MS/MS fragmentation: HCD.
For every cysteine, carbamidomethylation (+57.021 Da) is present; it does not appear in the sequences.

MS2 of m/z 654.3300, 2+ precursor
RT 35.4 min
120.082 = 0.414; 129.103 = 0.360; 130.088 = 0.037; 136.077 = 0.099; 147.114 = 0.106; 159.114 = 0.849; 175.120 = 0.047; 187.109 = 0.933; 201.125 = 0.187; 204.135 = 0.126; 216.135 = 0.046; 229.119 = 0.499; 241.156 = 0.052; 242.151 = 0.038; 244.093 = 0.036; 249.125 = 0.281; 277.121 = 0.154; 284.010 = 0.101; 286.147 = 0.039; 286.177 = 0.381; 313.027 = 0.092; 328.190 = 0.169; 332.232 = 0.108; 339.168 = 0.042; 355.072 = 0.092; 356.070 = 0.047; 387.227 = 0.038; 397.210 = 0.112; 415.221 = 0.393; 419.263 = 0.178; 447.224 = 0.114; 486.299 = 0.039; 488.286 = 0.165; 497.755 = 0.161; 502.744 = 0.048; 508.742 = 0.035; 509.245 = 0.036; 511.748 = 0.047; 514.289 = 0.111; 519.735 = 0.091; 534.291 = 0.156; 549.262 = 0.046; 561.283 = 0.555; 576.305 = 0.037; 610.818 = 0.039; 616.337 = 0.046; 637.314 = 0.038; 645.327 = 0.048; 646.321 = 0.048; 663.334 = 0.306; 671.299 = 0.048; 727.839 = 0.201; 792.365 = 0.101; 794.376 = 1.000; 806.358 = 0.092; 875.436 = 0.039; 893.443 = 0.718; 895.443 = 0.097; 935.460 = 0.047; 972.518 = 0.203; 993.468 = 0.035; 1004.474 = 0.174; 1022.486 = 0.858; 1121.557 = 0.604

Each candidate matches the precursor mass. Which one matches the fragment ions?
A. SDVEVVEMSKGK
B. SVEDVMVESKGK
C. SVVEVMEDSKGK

SVVEVMEDSKGK, candidate C. Per candidate, the matched b and y ions number 5 for A, 8 for B and 19 for C.

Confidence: 0.99
Explained peaks: 129.10 y(1)-H2O, 130.09 y(1)-NH3, 147.11 y(1), 159.11 a(2), 187.11 b(2), 201.13 internal-VE-CO, 204.14 y(2), 216.14 internal-SK, 229.12 internal-VE, 286.18 b(3), 328.19 internal-VVE, 332.23 y(3), 387.23 a(4), 397.21 b(4)-H2O, 415.22 b(4), 419.26 y(4), 447.22 y(8)²⁺, 502.74 y(9)-H2O²⁺, 511.75 y(9)²⁺, 514.29 b(5), 534.29 y(5), 561.28 y(10)²⁺, 610.82 y(11)²⁺, 645.33 b(6), 663.33 y(6), 794.38 y(7), 875.44 y(8)-H2O, 893.44 y(8), 1004.47 y(9)-H2O, 1022.49 y(9), 1121.56 y(10)